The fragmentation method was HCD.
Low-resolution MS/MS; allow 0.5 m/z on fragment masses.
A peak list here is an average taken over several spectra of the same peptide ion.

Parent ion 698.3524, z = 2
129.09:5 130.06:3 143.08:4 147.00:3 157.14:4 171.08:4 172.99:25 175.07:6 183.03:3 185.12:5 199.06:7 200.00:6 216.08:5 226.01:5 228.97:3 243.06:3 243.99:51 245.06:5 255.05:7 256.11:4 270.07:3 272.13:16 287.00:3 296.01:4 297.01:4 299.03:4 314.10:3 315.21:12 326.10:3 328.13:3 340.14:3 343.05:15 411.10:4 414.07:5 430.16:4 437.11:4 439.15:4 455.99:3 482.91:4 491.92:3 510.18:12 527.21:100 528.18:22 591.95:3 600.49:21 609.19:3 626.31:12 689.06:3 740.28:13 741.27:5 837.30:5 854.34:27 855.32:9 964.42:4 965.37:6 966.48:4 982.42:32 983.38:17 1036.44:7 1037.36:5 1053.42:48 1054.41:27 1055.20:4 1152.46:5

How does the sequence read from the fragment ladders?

The precursor m/z of 698.3524 at charge 2+ translates to a neutral mass of 1394.690 Da.

y series from the C-terminal end, starting value H2O + H+ (19.018):
y1 175.07: +156.05 = R
y2 272.13: +97.06 = P
y4 430.16: +158.03 = a mass that would fit A + S, or G + T
y5 527.21: +97.05 = P
y6 626.31: +99.10 = V
y7 740.28: +113.97 = N
y8 854.34: +114.06 = N
y9 982.42: +128.08 = K/Q
y10 1053.42: +71.00 = A
y11 1152.46: +99.04 = V
Gap between the last y ion and the whole peptide (MH+): 243.24 = a mass that would fit D + K/Q, or E + N, or G + W, or R + S

b ions, from the N-terminus, starting at a proton (1.007):
b2 172.99: +171.98 = a mass that would fit A + T, or D + G
b3 243.99: +71.00 = A
b5 414.07: +170.08 = a mass that would fit A + V, or G + L/I

From these steps alone: [171.98 Da]AVA(K/Q)NNVP[158.03 Da]PR.

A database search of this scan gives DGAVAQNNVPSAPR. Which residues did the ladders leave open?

- DG: calculated 172.048, observed 171.98
- SA: calculated 158.069, observed 158.03
The peptide's calculated mass is 1394.690 Da.

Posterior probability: 99%
Marked peaks: 172.99 b2, 175.07 y1, 216.08 a3, 226.01 b3-H2O, 243.99 b3, 255.05 y2-NH3, 272.13 y2, 315.21 a4, 326.10 y3-NH3, 343.05 b4 or y3, 414.07 b5, 430.16 y4, 510.18 y5-NH3, 527.21 y5, 528.18 y5 iso1, 609.19 y6-NH3, 626.31 y6, 740.28 y7, 741.27 y7 iso1, 837.30 y8-NH3, 854.34 y8, 855.32 y8 iso1, 964.42 y9-H2O, 965.37 y9-NH3, 982.42 y9, 983.38 y9 iso1, 1053.42 y10, 1054.41 y10 iso1, 1152.46 y11